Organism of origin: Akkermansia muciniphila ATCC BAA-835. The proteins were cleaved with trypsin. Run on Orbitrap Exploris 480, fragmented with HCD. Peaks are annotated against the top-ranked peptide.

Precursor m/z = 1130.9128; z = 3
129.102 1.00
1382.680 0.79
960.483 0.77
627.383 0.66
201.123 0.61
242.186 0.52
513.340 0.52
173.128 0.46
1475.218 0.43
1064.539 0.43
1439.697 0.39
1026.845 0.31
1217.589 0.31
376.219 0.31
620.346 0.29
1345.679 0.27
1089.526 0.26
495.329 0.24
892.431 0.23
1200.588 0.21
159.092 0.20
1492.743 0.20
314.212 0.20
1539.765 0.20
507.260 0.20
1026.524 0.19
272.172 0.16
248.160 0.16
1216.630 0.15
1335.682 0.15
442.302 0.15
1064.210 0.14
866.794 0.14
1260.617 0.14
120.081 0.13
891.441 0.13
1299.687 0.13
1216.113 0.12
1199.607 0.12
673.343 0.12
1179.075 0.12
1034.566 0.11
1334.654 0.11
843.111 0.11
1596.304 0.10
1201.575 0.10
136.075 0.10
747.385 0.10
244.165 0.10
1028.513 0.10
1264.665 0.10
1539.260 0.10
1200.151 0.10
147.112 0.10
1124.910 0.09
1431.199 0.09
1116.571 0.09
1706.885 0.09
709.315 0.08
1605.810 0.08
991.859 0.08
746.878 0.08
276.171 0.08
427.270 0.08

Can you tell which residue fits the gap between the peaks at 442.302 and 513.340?
Subtraction gives 71.038, which matches the residue mass of alanine (A) (71.037).

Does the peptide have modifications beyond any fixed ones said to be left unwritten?
No, none to report.

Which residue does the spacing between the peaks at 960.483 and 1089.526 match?
The spacing comes out at 129.043. That corresponds to glutamate (E), residue mass 129.043.

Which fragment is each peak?
120.081: Imm-F; 129.102: y1-H2O; 136.075: Imm-Y; 147.112: y1; 159.092: Imm-W; 173.128: a2; 201.123: b2; 242.186: int. LK; 248.160: y2; 276.171: int. FK; 314.212: b3; 376.219: y4; 427.270: int. LKAN; 442.302: b4; 495.329: b5-H2O; 507.260: y5; 513.340: b5; 620.346: y6; 627.383: b6; 673.343: y12^2; 709.315: int. PFYTEA; 746.878: y13^2; 747.385: y13^2+i; 960.483: y9; 1028.513: y17^2; 1034.566: b9; 1064.210: y27^3; 1064.539: y27^3+i; 1089.526: y10; 1124.910: parent-H2O^3; 1179.075: y20^2; 1216.113: b20^2; 1217.589: y11; 1260.617: y21^2; 1264.665: b11; 1335.682: b12; 1345.679: y12; 1382.680: y23^2; 1431.199: y24-NH3^2; 1439.697: y24^2; 1475.218: y25^2; 1492.743: y13; 1539.260: y26^2; 1539.765: y26^2+i; 1605.810: y14; 1706.885: y15

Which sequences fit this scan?
TVLKANPFYTEAWYTLFKQEPQDLMGATK - almost certain, 99%